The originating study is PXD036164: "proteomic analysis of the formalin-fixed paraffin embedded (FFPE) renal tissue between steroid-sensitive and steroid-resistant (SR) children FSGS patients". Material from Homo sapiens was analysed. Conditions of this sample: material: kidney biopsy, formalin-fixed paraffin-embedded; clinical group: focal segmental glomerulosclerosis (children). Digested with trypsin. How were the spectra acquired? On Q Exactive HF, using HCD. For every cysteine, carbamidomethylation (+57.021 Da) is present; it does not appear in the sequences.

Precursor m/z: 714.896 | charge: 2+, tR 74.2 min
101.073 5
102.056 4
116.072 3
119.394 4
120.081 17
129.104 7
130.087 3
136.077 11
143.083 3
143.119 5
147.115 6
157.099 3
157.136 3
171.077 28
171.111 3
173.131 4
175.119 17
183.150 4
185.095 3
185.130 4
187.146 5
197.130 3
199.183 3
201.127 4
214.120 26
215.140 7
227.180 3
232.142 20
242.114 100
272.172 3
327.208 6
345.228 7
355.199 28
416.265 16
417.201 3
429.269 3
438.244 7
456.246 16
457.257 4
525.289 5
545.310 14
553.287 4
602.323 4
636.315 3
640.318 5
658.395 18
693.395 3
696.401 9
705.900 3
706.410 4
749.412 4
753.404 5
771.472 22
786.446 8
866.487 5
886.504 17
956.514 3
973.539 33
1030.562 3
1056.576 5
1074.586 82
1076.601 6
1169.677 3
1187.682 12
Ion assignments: 175.119 = y1; 232.142 = y2; 345.228 = y3; 416.265 = y4; 545.310 = y5; 658.395 = y6; 771.472 = y7; 886.504 = y8; 973.539 = y9; 1074.586 = y10; 1187.682 = y11; 171.077 = b2; 242.114 = b3; 355.199 = b4; 456.246 = b5; 956.514 = y9-NH3; 1056.576 = y10-H2O; 1169.677 = y11-H2O; 438.244 = b5-H2O; 143.083 = a2; 214.120 = a3; 705.900 = precursor-H2O 2+; 157.136 = internal AI-CO; 185.130 = internal AI; 187.146 = internal IT-CO; 197.130 = internal IT-H2O; 215.140 = internal IT; 417.201 = internal ITSD; 102.056 = immonium E
Rank 1: [Formyl]-AAAITSDILEALGR
Match confidence: probable
Mods: formylation on the N-terminus
Elemental formula: C61H105N17O22
Theoretical neutral mass: 1427.7620 Da
Bonds covered: 12 of 13
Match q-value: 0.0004
Protein's organism: Homo sapiens
Neutral mass: 1427.777 Da